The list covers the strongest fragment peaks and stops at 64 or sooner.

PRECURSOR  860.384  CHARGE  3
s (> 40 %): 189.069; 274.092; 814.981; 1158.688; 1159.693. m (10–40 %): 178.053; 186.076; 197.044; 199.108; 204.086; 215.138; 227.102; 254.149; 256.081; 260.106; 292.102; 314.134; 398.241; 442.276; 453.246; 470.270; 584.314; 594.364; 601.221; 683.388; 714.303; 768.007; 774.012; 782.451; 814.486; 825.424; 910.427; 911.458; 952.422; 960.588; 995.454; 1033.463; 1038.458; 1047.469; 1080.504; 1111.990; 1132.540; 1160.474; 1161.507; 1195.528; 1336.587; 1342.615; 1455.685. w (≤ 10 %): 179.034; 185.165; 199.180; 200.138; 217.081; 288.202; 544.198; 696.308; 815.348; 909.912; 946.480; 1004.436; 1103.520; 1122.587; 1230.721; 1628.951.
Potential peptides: {"MGAPESGMAEYLFDKHTLGHGDES": "90%"}
Mods: none
Elemental formula: C110H163N29O39S2
Calculated monoisotopic mass: 2578.1104 Da
Share of listed intensity explained: 23%
Bonds covered: 14 of 23
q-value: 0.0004
Neutral mass: 2578.130 Da
Residues the ladder does not order: M1-G2, S6-M8, A9-Y11, H20-S24
Matched peaks: 189.069: b2, 1047.469: y19 2+, 260.106: b3, 774.012: y21 3+, 1342.615: y12, 601.221: y6, 1455.685: y13, 1111.990: y20 2+, 952.422: y9, 714.303: y7, 1080.504: y10, 314.134: int PES, 1038.458: y19-H2O 2+, 1195.528: y11, 544.198: y5, 909.912: y16 2+, 217.081: y2-H2O, 815.348: y8

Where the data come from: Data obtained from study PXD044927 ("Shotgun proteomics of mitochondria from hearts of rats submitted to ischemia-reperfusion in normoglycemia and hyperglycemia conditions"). Sample: Rattus norvegicus. The proteins underwent trypsin digestion. The mass spectrometer was Q Exactive HF.